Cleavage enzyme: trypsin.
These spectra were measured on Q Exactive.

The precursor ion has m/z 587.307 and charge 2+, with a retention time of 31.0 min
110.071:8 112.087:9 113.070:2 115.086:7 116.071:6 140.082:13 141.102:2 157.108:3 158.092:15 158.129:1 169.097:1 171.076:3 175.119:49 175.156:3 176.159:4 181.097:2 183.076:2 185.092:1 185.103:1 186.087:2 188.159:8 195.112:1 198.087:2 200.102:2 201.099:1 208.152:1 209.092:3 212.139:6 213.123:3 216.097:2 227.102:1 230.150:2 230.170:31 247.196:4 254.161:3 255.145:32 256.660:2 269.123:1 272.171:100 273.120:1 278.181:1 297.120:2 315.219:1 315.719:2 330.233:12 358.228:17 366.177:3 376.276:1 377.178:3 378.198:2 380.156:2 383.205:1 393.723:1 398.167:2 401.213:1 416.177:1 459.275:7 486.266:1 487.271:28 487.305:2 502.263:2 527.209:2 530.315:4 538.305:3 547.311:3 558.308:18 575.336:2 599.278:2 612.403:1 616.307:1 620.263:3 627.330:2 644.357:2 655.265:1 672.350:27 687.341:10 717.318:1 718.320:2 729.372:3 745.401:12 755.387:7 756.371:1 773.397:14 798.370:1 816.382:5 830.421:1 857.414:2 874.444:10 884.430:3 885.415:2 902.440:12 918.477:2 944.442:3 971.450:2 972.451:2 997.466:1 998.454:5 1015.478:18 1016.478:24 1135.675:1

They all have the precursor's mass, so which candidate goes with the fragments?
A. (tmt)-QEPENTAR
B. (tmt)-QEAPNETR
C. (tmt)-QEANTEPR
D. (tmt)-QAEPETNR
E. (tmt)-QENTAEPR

Candidate C.

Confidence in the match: 99%
Peak assignments: 112.087 -> imm(R-NH3) | 157.108 -> y1-H2O | 158.092 -> y1-NH3 | 175.119 -> y1 | 186.087 -> internal-AN | 198.087 -> internal-NT-H2O | 209.092 -> internal-EP-H2O | 216.097 -> internal-NT | 227.102 -> internal-EP | 230.170 -> cleaved tag | 254.161 -> y2-H2O | 255.145 -> y2-NH3 | 272.171 -> y2 | 330.233 -> a1 | 358.228 -> b1 | 383.205 -> y3-H2O | 401.213 -> y3 | 416.177 -> internal-EANT | 459.275 -> a2 | 487.271 -> b2 | 502.263 -> y4 | 530.315 -> a3 | 558.308 -> b3 | 599.278 -> y5-NH3 | 616.307 -> y5 | 644.357 -> a4 | 672.350 -> b4 | 687.341 -> y6 | 745.401 -> a5 | 755.387 -> b5-H2O | 756.371 -> b5-NH3 | 773.397 -> b5 | 798.370 -> y7-H2O | 816.382 -> y7 | 874.444 -> a6 | 884.430 -> b6-H2O | 885.415 -> b6-NH3 | 902.440 -> b6